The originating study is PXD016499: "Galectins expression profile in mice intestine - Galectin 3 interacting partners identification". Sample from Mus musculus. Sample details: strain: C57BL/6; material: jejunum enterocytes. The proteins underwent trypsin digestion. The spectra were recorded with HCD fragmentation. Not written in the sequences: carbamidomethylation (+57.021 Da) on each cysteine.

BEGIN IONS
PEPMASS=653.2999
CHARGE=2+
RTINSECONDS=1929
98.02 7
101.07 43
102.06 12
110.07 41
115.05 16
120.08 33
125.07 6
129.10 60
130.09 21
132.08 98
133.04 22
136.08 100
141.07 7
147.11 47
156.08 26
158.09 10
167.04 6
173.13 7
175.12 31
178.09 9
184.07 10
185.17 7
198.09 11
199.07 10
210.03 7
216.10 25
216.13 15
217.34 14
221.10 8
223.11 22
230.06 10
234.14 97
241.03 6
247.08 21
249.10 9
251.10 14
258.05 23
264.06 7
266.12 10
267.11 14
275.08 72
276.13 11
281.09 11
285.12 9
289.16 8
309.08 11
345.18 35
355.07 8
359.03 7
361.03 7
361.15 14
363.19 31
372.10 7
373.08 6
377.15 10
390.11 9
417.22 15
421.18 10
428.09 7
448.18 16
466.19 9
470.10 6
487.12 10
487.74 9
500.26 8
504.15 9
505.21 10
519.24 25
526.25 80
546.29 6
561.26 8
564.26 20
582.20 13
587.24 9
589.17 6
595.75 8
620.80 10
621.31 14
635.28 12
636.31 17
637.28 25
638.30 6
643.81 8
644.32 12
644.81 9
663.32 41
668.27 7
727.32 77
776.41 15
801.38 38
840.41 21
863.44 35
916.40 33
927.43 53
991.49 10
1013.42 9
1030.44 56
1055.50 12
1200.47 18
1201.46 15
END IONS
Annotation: immonium Q at 101.07; immonium Y at 136.08; y1-NH3 at 158.09; y1 at 175.12; a2 at 223.11; b2 at 251.10; y2 at 289.16; b3-H2O at 361.15; y3 at 417.22; b4-H2O at 448.18; b4 at 466.19; y4-CH4SO at 500.26; y8-H2O^2 at 519.24; y4 at 564.26; y5-CH4SO at 663.32; y5 at 727.32; y6-CH4SO at 776.41; y6 at 840.41; y7-CH4SO at 863.44; y7 at 927.43; y8 at 1055.50
Match: YSQSIYM(ox)QNR [99%]
Modified residues: oxidation on M7 | Elemental formula: C55H84N16O19S | Calculated mass: 1304.5819 Da | Explained intensity: 29% | Bonds covered: 8 of 9 | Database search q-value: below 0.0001 | Precursor neutral mass: 1304.585 Da | Residues whose order the peaks leave open: Y1-S2
Probably mixed in: NCNDFQYESK, 2+, precursor 652.76. Ions: y1 at 147.11; y2 at 234.14; b2 at 275.08; y3 at 363.19; b4 at 504.15; y4 at 526.25; y6 at 801.38; y7 at 916.40; y8 at 1030.44